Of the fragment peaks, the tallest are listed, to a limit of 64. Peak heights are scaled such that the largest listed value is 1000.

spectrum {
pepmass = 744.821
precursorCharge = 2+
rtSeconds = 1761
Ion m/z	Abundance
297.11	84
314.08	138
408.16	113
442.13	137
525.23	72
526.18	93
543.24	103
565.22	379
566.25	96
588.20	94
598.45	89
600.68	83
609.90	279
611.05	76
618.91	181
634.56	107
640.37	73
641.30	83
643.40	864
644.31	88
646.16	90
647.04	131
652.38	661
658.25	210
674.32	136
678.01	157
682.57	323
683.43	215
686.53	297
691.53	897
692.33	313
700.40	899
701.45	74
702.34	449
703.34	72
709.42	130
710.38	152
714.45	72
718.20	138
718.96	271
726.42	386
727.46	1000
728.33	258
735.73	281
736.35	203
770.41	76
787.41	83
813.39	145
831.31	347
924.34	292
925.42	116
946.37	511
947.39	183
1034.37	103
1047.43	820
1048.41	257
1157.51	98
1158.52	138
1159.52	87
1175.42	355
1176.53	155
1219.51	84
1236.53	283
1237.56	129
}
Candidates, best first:
  ANQQTDEHPGSAYA, 99%
Share of listed intensity explained: 52%; Bond coverage: 9 of 13; Neutral mass: 1487.627 Da; Specificity: one end was not made by the enzyme
Annotation:
| m/z | ion |
|---|---|
| 297.11 | b(3)-NH3 |
| 314.08 | b(3) |
| 442.13 | b(4) |
| 525.23 | b(5)-H2O |
| 526.18 | b(5)-NH3 |
| 543.24 | b(5) |
| 565.22 | y(6) |
| 566.25 | y(6) isotope |
| 588.20 | y(11) 2+ |
| 618.91 | b(12) 2+ |
| 640.37 | b(6)-H2O |
| 641.30 | b(6)-NH3 |
| 652.38 | y(12) 2+ |
| 658.25 | b(6) |
| 700.40 | b(13) 2+ or y(13)-H2O 2+ |
| 702.34 | y(7) |
| 703.34 | y(7) isotope |
| 709.42 | y(13) 2+ |
| 735.73 | precursor-H2O 2+ |
| 770.41 | b(7)-NH3 |
| 787.41 | b(7) |
| 831.31 | y(8) |
| 924.34 | b(8) |
| 925.42 | b(8) isotope |
| 946.37 | y(9) |
| 947.39 | y(9) isotope |
| 1047.43 | y(10) |
| 1048.41 | y(10) isotope |
| 1175.42 | y(11) |
| 1176.53 | y(11) isotope |
| 1219.51 | b(12)-NH3 |
| 1236.53 | b(12) |
| 1237.56 | b(12) isotope |

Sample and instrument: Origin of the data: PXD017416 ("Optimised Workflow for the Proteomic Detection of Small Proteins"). Experimental condition: organism: Bacillus subtilis; strain: 168 trp+; material: cells; extract: Arg-C digest; method: LTQ Orbitrap Elite, CID. Fragmentation mode: CID. Expect fragment mass errors of up to 0.5 m/z.